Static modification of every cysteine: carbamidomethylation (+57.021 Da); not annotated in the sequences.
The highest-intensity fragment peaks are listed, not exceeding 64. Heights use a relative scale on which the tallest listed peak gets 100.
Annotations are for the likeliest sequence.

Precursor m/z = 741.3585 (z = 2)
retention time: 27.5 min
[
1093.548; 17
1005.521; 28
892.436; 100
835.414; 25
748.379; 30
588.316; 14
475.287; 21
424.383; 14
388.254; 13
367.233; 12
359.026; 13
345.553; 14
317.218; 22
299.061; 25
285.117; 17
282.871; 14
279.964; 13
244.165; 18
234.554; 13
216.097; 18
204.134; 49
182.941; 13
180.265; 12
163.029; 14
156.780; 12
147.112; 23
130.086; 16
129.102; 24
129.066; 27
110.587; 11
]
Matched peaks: y(1) (147.112); y(2) (204.134); y(3) (317.218); y(4) (388.254); y(5) (475.287); y(8) (748.379); y(9) (835.414); y(10) (892.436); y(11) (1005.521); b(2) (129.066); b(3) (216.097); y(1)-H2O (129.102); y(1)-NH3 (130.086); b(4)-H2O (285.117)
Candidates, best first:
1) GASSSSLGSSGESAIGK (99%)
Modifications: none; Molecular formula: C58H100N18O27; Monoisotopic mass: 1480.7005 Da; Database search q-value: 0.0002; From protein: PAN2-PAN3 deadenylation complex catalytic subunit PAN2 (PAN2, A0A671U3Q6); Location: 643-659

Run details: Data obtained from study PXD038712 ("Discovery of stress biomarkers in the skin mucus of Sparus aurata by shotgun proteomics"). The sample is from Sparus aurata. Sample details: material: skin mucus; treatment: hypoxia. Digested with trypsin. The measurements were made on Q Exactive.